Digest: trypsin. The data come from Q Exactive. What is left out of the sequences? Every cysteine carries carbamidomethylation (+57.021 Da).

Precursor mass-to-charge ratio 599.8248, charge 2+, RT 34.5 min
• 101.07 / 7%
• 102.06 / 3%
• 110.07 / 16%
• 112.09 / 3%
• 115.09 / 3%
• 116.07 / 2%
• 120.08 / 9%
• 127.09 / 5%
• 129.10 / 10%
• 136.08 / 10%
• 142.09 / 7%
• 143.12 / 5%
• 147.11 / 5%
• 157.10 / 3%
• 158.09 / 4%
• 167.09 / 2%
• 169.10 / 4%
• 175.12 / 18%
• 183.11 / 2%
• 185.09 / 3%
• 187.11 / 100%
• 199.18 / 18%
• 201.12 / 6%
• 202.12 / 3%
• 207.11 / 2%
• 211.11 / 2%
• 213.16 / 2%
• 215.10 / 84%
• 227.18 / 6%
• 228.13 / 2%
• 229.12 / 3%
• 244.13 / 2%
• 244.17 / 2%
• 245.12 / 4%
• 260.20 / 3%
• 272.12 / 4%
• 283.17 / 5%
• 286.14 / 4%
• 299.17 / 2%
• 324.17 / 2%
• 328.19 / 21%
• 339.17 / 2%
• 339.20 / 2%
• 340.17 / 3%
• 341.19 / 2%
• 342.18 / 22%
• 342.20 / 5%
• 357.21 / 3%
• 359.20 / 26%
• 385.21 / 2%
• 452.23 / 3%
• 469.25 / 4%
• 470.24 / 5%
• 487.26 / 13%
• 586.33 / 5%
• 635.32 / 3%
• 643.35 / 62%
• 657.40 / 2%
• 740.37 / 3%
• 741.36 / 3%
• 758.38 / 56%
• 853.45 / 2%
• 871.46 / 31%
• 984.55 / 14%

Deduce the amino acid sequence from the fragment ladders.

Precursor m/z 599.8248 at 2+ works out to 1197.635 Da neutral mass.

y series read C-terminus first; origin at water plus a proton (19.018):
y1 175.12: +156.10 = R
y3 359.20: +184.08 = a gap that may be P + S (this step gives no order)
y4 487.26: +128.06 = Q
y5 586.33: +99.07 = V
y6 643.35: +57.02 = G
y7 758.38: +115.03 = a mass that would fit D
y8 871.46: +113.08 = L/I
y9 984.55: +113.09 = L/I
How far from the last y ion to MH+? 214.09 = a gap that may be D + V (this step gives no order)

Reading from the N-terminal end, the b series starts at a proton (1.007):
b2 215.10: +214.09 = a gap that may be D + V (this step gives no order)
b3 328.19: +113.09 = L/I

These steps get as far as [gap 214.09]LL[gap 115.03]GVQ[gap 184.08]R, leaving the gaps open. Mass does not tell L from I, so L stands for either.

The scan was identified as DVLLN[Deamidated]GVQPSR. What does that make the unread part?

214.09 Da is DV, whose residues add up to 214.095.
115.03 Da is N[Deamidated], whose residues add up to 115.027.
184.08 Da is PS, whose residues add up to 184.085.
Peptide mass: 1197.635 Da (calculated).

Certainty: near certain
Identified fragments: 187.11 is a2, 215.10 is b2, 643.35 is y6, 758.38 is y7, 871.46 is y8, 359.20 is y3, 342.18 is y3-NH3, 328.19 is b3, 199.18 is int. LL-CO, 175.12 is y1, 984.55 is y9, 487.26 is y4, 129.10 is int. GV-CO, 101.07 is immonium Q, 227.18 is int. LL, 201.12 is int. LN[Deamidated]-CO, 470.24 is y4-NH3, 586.33 is y5, 342.20 is int. LLN[Deamidated], 272.12 is int. N[Deamidated]GV, 245.12 is y2-NH3, 286.14 is int. LN[Deamidated]G, 158.09 is y1-NH3, 469.25 is y4-H2O, 229.12 is int. LN[Deamidated], 741.36 is y7-NH3, 740.37 is y7-H2O, 157.10 is int. GV, 112.09 is immonium R-NH3, 185.09 is int. PS, 385.21 is int. LN[Deamidated]GV, 213.16 is int. VL, 341.19 is y3-H2O, 853.45 is y8-H2O, 228.13 is int. VQ